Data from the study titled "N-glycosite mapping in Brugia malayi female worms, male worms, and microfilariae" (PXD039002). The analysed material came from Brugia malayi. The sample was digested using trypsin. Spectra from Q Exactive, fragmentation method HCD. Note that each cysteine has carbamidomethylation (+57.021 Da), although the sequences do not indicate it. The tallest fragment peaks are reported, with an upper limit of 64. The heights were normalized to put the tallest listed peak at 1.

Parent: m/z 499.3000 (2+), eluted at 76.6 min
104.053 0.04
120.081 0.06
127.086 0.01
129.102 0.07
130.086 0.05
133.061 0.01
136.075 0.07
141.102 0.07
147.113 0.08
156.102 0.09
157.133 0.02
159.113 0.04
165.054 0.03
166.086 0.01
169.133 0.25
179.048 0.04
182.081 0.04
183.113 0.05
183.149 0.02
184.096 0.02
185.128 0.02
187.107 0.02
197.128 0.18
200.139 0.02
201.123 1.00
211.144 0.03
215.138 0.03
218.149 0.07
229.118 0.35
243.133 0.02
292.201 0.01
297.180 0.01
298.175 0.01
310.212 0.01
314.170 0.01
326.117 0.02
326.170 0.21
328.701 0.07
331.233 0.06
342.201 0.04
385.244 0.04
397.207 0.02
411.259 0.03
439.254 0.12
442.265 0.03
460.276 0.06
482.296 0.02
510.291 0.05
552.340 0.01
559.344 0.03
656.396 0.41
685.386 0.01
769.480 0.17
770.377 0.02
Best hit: DILPVELAK [99%]
Monoisotopic mass: 996.5855 Da
Intensity explained: 83%
Bonds covered: 7 of 8
Organism: Brugia malayi
Peak annotations: [(129.10, "y(1)-H2O"), (130.09, "y(1)-NH3"), (147.11, "y(1)"), (157.13, "int(LA-CO)"), (169.13, "int(PV-CO)"), (183.15, "int(LP-CO)"), (185.13, "int(LA)"), (197.13, "int(PV)"), (200.14, "y(2)-H2O"), (201.12, "a(2)"), (211.14, "int(LP)"), (215.14, "int(EL-CO)"), (218.15, "y(2)"), (229.12, "b(2)"), (243.13, "int(EL)"), (310.21, "int(LPV)"), (314.17, "int(ELA)"), (326.17, "int(PVE)"), (328.70, "y(6)^2"), (331.23, "y(3)"), (342.20, "b(3)"), (385.24, "y(7)^2"), (411.26, "a(4)"), (439.25, "b(4)"), (442.27, "y(4)-H2O"), (460.28, "y(4)"), (510.29, "int(PVELA)"), (559.34, "y(5)"), (656.40, "y(6)"), (769.48, "y(7)")]